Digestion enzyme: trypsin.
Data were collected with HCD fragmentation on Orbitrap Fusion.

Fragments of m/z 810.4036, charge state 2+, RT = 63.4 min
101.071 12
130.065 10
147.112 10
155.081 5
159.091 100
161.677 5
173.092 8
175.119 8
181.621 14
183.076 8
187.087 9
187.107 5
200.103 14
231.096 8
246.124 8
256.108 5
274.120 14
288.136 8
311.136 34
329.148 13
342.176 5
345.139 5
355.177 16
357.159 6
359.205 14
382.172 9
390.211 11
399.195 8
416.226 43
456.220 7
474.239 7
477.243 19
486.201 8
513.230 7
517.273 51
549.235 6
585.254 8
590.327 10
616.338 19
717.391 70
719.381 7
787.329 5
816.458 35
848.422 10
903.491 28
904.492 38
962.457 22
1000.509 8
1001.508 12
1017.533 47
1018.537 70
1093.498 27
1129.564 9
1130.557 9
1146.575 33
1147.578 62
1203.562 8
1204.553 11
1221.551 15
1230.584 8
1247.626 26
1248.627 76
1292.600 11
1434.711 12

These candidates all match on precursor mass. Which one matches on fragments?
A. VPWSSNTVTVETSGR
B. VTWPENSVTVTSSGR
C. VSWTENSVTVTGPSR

Choose C, VSWTENSVTVTGPSR. Matches (b and y ions) = 1 for A, 1 for B and 13 for C.

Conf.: 99%
Annotated peaks: 155.08: internal GP, 159.09: imm. W, 175.12: y1+, 187.11: b2+, 231.10: internal TE, 246.12: internal SW-CO, 256.11: internal SW-H2O, 274.12: internal SW, 288.14: internal WT, 342.18: y3-NH3+, 345.14: internal TEN, 355.18: b3-H2O+, 359.21: y3+, 399.20: y4-NH3+, 416.23: y4+, 456.22: b4-H2O+, 474.24: b4+, 517.27: y5+, 616.34: y6+, 717.39: y7+, 787.33: b7-NH3+, 816.46: y8+, 903.49: y9+, 1000.51: y10-NH3+, 1017.53: y10+, 1146.58: y11+, 1247.63: y12+